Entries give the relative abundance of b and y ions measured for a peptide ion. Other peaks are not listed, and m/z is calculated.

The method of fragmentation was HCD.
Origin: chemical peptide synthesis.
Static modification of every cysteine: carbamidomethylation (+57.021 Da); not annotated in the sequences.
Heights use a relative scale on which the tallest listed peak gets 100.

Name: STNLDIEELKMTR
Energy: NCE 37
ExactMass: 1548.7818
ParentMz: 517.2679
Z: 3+
peaks:
  - [175.119, 39, "y1"]
  - [189.087, 36, "b2"]
  - [268.155, 4, "y4²⁺"]
  - [276.167, 16, "y2"]
  - [303.130, 5, "b3"]
  - [324.697, 6, "y5²⁺"]
  - [389.218, 6, "y6²⁺"]
  - [407.207, 51, "y3"]
  - [416.214, 2, "b4"]
  - [453.739, 26, "y7²⁺"]
  - [510.281, 36, "y8²⁺"]
  - [535.302, 58, "y4"]
  - [567.795, 35, "y9²⁺"]
  - [572.298, 3, "b10²⁺"]
  - [624.337, 16, "y10²⁺"]
  - [648.386, 50, "y5"]
  - [681.358, 6, "y11²⁺"]
  - [777.429, 67, "y6"]
  - [906.471, 100, "y7"]
  - [1019.555, 34, "y8"]
  - [1134.582, 50, "y9"]
  - [1247.666, 3, "y10"]

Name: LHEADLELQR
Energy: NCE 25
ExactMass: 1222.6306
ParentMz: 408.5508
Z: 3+
peaks:
  - [175.119, 16, "y1"]
  - [208.634, 11, "y3²⁺"]
  - [251.150, 15, "b2"]
  - [273.156, 1, "y4²⁺"]
  - [283.632, 4, "b5²⁺"]
  - [303.178, 37, "y2"]
  - [329.698, 1, "y5²⁺"]
  - [340.174, 1, "b6²⁺"]
  - [380.193, 9, "b3"]
  - [404.695, 1, "b7²⁺"]
  - [416.262, 100, "y3"]
  - [451.230, 6, "b4"]
  - [545.304, 40, "y4"]
  - [566.257, 74, "b5"]
  - [658.388, 2, "y5"]
  - [679.341, 43, "b6"]
  - [808.384, 19, "b7"]

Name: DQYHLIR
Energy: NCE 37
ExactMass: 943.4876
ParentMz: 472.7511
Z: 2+
peaks:
  - [175.119, 61, "y1"]
  - [244.093, 58, "b2"]
  - [269.677, 57, "y4²⁺"]
  - [288.203, 40, "y2"]
  - [351.208, 11, "y5²⁺"]
  - [401.287, 89, "y3"]
  - [407.156, 2, "b3"]
  - [538.346, 100, "y4"]
  - [544.215, 8, "b4"]
  - [657.299, 2, "b5"]
  - [701.409, 82, "y5"]

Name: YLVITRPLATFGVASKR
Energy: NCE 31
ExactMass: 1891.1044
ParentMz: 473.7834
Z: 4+
peaks:
  - [175.119, 21, "y1"]
  - [195.627, 2, "y3²⁺"]
  - [231.145, 14, "y4²⁺"]
  - [277.155, 59, "b2"]
  - [280.679, 10, "y5²⁺"]
  - [303.214, 5, "y2"]
  - [309.190, 21, "y6²⁺"]
  - [376.223, 5, "b3"]
  - [382.724, 26, "y7²⁺"]
  - [390.246, 29, "y3"]
  - [433.248, 9, "y8²⁺"]
  - [434.926, 1, "y12³⁺"]
  - [461.283, 93, "y4"]
  - [468.609, 8, "y13³⁺"]
  - [468.767, 2, "y9²⁺"]
  - [489.307, 1, "b4"]
  - [506.303, 24, "y14³⁺"]
  - [514.319, 1, "b9²⁺"]
  - [525.309, 1, "y10²⁺"]
  - [539.326, 50, "y15³⁺"]
  - [560.352, 24, "y5"]
  - [564.842, 2, "b10²⁺"]
  - [573.835, 4, "y11²⁺"]
  - [577.021, 4, "y16³⁺"]
  - [617.373, 100, "y6"]
  - [651.886, 4, "y12²⁺"]
  - [702.410, 69, "y13²⁺"]
  - [746.456, 1, "b6"]
  - [758.952, 60, "y14²⁺"]
  - [764.441, 31, "y7"]
  - [808.486, 11, "y15²⁺"]
  - [865.489, 7, "y8"]
  - [936.526, 3, "y9"]
  - [1128.678, 1, "b10"]
  - [1146.663, 2, "y11"]